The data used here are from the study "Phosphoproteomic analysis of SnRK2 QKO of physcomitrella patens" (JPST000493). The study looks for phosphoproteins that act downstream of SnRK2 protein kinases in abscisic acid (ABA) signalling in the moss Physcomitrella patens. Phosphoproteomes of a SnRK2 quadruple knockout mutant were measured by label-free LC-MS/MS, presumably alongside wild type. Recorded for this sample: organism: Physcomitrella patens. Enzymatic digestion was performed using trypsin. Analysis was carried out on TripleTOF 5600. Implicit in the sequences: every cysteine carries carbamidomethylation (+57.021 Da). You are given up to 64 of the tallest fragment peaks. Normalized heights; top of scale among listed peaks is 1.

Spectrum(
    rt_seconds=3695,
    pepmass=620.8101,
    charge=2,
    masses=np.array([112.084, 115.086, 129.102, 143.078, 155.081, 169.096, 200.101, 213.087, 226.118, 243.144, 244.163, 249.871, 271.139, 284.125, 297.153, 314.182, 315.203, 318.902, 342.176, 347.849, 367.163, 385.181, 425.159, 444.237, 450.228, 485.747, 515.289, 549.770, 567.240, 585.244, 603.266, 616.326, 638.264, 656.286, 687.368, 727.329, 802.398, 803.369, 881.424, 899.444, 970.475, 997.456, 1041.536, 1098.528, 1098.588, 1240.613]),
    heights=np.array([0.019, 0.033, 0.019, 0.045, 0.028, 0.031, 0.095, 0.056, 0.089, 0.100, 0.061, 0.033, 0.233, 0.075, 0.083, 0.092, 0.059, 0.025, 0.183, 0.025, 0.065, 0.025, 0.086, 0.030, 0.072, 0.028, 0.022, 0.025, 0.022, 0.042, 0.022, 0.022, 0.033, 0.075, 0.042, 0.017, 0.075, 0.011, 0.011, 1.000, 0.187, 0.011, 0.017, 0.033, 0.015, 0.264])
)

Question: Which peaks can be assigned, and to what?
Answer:
244.163: y2
315.203: y3
444.237: y4
515.289: y5
616.326: y6
687.368: y7
802.398: y8
899.444: y9
450.228: y9++
970.475: y10
485.747: y10++
1041.536: y11
1098.528: y12
549.770: y12++
200.101: b3
271.139: b4
342.176: b5
997.456: b12
129.102: y1-H2O
881.424: y9-H2O
115.086: a2
243.144: a4
314.182: a5
1240.613: prec
169.096: int. AP
213.087: int. PD
284.125: int. APD
297.153: int. GAAP

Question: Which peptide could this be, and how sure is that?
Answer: AAGAAPDATAEAPK
Conf.: 0.99
Close rivals: none close